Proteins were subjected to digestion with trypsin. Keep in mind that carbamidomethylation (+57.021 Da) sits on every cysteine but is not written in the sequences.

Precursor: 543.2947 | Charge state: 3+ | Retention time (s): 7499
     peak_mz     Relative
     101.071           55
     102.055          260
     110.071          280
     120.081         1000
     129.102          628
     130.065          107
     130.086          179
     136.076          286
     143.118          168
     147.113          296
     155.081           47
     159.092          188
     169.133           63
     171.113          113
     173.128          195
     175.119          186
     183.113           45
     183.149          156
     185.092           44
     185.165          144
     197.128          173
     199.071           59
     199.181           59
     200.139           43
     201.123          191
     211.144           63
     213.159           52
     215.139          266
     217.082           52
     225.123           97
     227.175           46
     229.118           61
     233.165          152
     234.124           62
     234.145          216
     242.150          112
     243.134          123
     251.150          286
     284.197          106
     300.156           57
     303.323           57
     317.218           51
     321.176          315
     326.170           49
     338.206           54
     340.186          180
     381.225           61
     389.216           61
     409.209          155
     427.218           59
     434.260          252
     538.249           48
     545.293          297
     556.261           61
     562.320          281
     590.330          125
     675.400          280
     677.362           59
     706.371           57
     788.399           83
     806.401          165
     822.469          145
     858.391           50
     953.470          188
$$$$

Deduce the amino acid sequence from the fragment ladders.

With a charge of 3+, the precursor at m/z 543.2947 amounts to 1626.862 Da as a neutral molecule.

y ladder (C-terminus first), start = water + proton (19.018):
y1 147.113: +128.095 = K
y2 234.145: +87.032 = S
y3 321.176: +87.031 = S
y4 434.260: +113.084 = L/I
y5 562.320: +128.060 = Q
y6 675.400: +113.080 = L/I
y7 822.469: +147.069 = F
Step from the last y ion to MH+: 805.40 = a gap, left open

Here is the b series, read from the N-terminus and starting from a proton (1.007):
b2 251.150: +250.143 = a gap that may be H + L/I (this step gives no order)
b ion 590.330: +339.180 = a gap, left open
b ion 677.362: +87.032 = S
b ion 806.401: +129.039 = E
b ion 953.470: +147.069 = F

Reading, N- to C-terminus: [250.143][339.180]SEFLQLSSK (unresolved stretches are given as masses). Leu and Ile weigh the same, so both are written L.

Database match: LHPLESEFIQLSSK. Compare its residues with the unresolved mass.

LH accounts for the 250.143 gap (calc. 250.143).
PLE accounts for the 339.180 gap (calc. 339.179).
Total: 1626.862 Da calculated, 1626.862 Da from the precursor.

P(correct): 0.99
Ions assigned:
* 101.071 = immonium Q
* 102.055 = immonium E
* 110.071 = immonium H
* 120.081 = immonium F
* 129.102 = y1-H2O
* 130.086 = y1-NH3
* 147.113 = y1
* 173.128 = int. LS-CO
* 183.113 = int. LS-H2O
* 183.149 = int. PL-CO
* 199.071 = int. ES-H2O
* 201.123 = int. LS
* 211.144 = int. PL
* 215.139 = int. LE-CO
* 217.082 = int. ES
* 225.123 = int. LE-H2O
* 234.145 = y2
* 242.150 = int. IQ
* 243.134 = int. LE
* 251.150 = b2
* 321.176 = y3
* 338.206 = y6++
* 340.186 = int. PLE
* 389.216 = int. FIQ
* 427.218 = int. PLES
* 434.260 = y4
* 545.293 = y5-NH3
* 556.261 = int. PLESE
* 562.320 = y5
* 590.330 = b5
* 675.400 = y6
* 677.362 = b6
* 788.399 = b7-H2O
* 806.401 = b7
* 822.469 = y7
* 953.470 = b8